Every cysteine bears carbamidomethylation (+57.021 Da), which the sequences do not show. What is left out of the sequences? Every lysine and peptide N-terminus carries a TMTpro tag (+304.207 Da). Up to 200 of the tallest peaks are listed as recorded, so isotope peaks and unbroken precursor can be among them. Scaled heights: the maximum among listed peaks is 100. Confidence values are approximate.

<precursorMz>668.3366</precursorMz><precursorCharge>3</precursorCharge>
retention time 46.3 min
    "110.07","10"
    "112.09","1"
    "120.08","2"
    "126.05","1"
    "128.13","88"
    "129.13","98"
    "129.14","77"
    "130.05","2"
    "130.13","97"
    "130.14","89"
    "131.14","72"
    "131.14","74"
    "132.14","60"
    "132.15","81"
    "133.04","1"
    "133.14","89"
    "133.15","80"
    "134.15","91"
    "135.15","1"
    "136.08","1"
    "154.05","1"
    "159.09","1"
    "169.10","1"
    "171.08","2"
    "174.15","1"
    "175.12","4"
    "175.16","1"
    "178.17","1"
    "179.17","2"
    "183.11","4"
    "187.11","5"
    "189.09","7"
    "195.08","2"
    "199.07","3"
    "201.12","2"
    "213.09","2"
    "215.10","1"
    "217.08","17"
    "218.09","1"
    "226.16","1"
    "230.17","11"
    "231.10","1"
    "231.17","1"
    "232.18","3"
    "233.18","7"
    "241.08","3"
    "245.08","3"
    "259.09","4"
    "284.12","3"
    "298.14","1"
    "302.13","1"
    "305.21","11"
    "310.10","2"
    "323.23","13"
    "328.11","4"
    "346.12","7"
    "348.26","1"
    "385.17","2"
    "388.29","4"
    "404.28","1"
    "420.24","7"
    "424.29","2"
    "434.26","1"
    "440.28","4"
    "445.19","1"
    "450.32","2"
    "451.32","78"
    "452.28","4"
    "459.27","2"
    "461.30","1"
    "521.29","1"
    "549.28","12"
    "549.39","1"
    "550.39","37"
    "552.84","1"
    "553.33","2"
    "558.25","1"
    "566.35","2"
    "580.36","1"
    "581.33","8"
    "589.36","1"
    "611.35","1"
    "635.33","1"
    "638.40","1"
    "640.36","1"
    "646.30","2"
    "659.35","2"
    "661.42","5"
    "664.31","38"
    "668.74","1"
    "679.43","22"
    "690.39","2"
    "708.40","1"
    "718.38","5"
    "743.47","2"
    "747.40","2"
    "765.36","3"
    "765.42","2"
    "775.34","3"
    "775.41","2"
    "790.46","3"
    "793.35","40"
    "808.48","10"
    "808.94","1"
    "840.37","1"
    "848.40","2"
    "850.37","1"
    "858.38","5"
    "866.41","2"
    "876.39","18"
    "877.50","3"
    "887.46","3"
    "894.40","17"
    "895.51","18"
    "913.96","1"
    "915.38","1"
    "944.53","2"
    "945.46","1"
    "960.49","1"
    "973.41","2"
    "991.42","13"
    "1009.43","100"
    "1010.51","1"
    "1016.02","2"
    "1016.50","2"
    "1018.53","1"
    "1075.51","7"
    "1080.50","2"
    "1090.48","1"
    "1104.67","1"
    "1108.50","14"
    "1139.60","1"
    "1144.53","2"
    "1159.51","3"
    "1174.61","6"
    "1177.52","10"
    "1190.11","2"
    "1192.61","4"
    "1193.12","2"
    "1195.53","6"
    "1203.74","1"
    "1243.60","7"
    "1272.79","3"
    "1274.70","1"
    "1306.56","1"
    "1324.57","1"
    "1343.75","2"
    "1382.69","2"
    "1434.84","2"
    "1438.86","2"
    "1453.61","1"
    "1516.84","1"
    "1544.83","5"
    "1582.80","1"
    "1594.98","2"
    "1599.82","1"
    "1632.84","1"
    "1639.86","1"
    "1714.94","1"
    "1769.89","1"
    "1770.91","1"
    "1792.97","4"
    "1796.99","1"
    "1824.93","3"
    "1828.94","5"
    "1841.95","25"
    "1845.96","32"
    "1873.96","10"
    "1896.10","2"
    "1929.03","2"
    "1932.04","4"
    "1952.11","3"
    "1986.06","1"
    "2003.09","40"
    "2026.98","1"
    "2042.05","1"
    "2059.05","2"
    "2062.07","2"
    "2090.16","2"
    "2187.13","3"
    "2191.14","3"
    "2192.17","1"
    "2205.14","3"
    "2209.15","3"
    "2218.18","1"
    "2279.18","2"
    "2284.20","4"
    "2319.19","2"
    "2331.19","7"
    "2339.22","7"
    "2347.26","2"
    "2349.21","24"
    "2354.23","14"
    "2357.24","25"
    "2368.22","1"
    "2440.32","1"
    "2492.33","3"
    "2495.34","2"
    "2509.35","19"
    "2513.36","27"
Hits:
#1 DEDETDVSEEVK (99%)
Molecular formula: C71[13C]14H137N15[15N]4O35
Theoretical neutral mass: 2001.9876 Da
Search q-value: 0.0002
Measured neutral mass: 2001.988 Da
Order not shown by the fragments: none
Matched peaks:
- 451.32: y1
- 226.16: y1²⁺
- 550.39: y2
- 679.43: y3
- 808.48: y4
- 895.51: y5
- 420.24: b1
- 549.28: b2
- 664.31: b3
- 793.35: b4
- 894.40: b5
- 1009.43: b6
- 1108.50: b7
- 1195.53: b8
- 1324.57: b9
- 1453.61: b10
- 661.42: y3-H2O
- 790.46: y4-H2O
- 877.50: y5-H2O
- 646.30: b3-H2O
- 775.34: b4-H2O
- 876.39: b5-H2O
- 991.42: b6-H2O
- 1090.48: b7-H2O
- 1177.52: b8-H2O
- 1306.56: b9-H2O
- 521.29: a2
- 765.36: a4
- 866.41: a5
- 1080.50: a7
- 169.10: internal VS-H2O
- 187.11: internal VS
- 189.09: internal TD-CO
- 199.07: internal TD-H2O
- 213.09: internal ET-H2O
- 215.10: internal DV
- 217.08: internal TD
- 231.10: internal ET
- 241.08: internal EE-H2O
- 245.08: internal ED
- 259.09: internal EE
- 284.12: internal DVS-H2O
- 302.13: internal DVS
- 328.11: internal DET-H2O
- 346.12: internal DET
- 445.19: internal ETDV
- 305.21: whole tag
- 128.13: tag reporter
- 129.13: tag reporter
- 129.14: tag reporter
- 130.13: tag reporter
- 130.14: tag reporter
- 131.14: tag reporter
- 131.14: tag reporter
- 132.14: tag reporter
- 132.15: tag reporter
- 133.14: tag reporter
- 133.15: tag reporter
- 134.15: tag reporter
- 135.15: tag reporter
- 218.09: internal TD iso1

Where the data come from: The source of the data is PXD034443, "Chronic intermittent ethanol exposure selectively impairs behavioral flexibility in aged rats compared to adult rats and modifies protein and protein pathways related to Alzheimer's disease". Sample: Rattus norvegicus. Sample details: material: hippocampus; time: aged (70 weeks old at start); tmt mix: ethanol gavage and water gavage rats; fraction: 20. Enzymatic digestion was performed using trypsin. The experiment used Q Exactive HF as its mass spectrometer.